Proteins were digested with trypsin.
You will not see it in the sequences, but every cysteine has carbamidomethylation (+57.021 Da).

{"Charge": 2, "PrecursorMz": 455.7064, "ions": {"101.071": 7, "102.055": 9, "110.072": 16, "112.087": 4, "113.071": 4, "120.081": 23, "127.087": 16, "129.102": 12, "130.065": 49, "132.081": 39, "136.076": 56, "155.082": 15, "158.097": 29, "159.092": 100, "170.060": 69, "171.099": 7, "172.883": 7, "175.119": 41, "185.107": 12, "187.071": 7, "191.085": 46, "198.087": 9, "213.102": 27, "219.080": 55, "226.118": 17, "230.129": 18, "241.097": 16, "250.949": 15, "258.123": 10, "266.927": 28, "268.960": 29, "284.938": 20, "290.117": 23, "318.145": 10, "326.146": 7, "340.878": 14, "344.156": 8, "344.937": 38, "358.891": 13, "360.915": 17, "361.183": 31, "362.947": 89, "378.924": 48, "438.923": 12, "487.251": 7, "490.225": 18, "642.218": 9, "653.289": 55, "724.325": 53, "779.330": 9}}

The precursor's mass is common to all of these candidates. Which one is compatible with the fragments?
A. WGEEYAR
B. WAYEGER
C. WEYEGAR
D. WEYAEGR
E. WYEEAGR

Pick B, WAYEGER.

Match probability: 0.99
Identified fragments: imm(E) at 102.06 | imm(R-NH3) at 112.09 | imm(Y) at 136.08 | imm(W) at 159.09 | y1 at 175.12 | a2 at 230.13 | b2 at 258.12 | y5-H2O^2 at 318.15 | y3-NH3 at 344.16 | y3 at 361.18 | y4 at 490.23 | y5 at 653.29 | y6 at 724.33